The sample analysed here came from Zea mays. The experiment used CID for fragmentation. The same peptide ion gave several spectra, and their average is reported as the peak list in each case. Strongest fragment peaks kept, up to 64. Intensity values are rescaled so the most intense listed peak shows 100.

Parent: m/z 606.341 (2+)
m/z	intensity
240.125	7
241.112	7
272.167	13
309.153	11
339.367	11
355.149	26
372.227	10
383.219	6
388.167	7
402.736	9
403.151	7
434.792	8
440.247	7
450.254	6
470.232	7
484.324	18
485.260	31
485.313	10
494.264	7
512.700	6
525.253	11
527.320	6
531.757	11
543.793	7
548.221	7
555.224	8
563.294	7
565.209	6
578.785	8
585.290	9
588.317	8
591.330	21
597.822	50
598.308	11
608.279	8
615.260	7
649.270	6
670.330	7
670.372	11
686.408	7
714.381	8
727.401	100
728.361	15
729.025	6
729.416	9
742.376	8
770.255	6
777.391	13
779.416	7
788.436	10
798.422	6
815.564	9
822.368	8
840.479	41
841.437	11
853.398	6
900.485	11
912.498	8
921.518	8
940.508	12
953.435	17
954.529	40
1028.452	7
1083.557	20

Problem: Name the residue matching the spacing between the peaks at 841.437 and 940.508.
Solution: It works out to 99.071, which fits valine (V) (residue mass 99.068).

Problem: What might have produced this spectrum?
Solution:
#1 KENLGGEIVPR	99%

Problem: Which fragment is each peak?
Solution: 240.125: b2-H2O, 241.112: b2-NH3, 272.167: y2, 355.149: b3-NH3, 484.324: y4, 485.260: b4, 525.253: b5-NH3, 597.822: precursor-NH3²⁺, 670.372: y6, 727.401: y7, 728.361: b7, 840.479: y8, 841.437: b8, 912.498: a9, 940.508: b9, 954.529: y9, 1083.557: y10

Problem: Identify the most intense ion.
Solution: The ion observed at m/z 727.401 is y7. It represents the last 7 residues (GGEIVPR), charge 1+.